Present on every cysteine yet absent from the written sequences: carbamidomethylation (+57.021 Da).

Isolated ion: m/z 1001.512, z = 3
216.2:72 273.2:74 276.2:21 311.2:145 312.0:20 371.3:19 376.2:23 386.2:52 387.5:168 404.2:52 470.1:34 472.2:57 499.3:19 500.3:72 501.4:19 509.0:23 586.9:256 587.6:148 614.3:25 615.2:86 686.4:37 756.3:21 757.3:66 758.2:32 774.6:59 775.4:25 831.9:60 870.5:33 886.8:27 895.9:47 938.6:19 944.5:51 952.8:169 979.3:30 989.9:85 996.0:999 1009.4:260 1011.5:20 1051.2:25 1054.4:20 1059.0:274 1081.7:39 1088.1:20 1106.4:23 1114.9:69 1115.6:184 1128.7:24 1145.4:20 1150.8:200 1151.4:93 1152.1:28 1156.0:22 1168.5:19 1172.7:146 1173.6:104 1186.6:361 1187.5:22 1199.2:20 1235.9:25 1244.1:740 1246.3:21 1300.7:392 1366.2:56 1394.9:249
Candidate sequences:
- QSGMIDAALVLNQLTCN(+0.98)GVLEGIRICR (prob. 90%)
Mods: deamidation on N17; Chemical formula: C125H216N38O41S3; Calculated mass: 3001.5147 Da; Explained intensity: 49%; Backbone bonds with an ion: 12 of 26; Order not shown by the fragments: Q1-S2, A8-L9, N12-N17, L20-R27
Fragment ions: b2 216.2 | b3 273.2 | a4 376.2 | b4-H2O 386.2 | b4 404.2 | b5-NH3 500.3 | b5-NH3 isotope 501.4 | y8^2 509.0 | y10^2 586.9 | b6-H2O 614.3 | b6-NH3 615.2 | b9-NH3 870.5 | y16^2 952.8 | y17^2 1009.4 | y18^2 1059.0 | b11-H2O 1081.7 | y9 1115.6 | y20^2 1150.8 | y10 1172.7 | y10 isotope 1173.6 | y21^2 1186.6 | y22^2 1244.1

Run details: Taxonomy: Caenorhabditis elegans. Experimental condition: strain: N2; genotype: wild type; material: whole worms; time: young adult; extract: amyloid enrichment (water-recovered, NaCl-precipitated insoluble fraction). Digested with trypsin. Instrument: Orbitrap Fusion Lumos (fragmentation by HCD). Fragment tolerance: 0.5 m/z.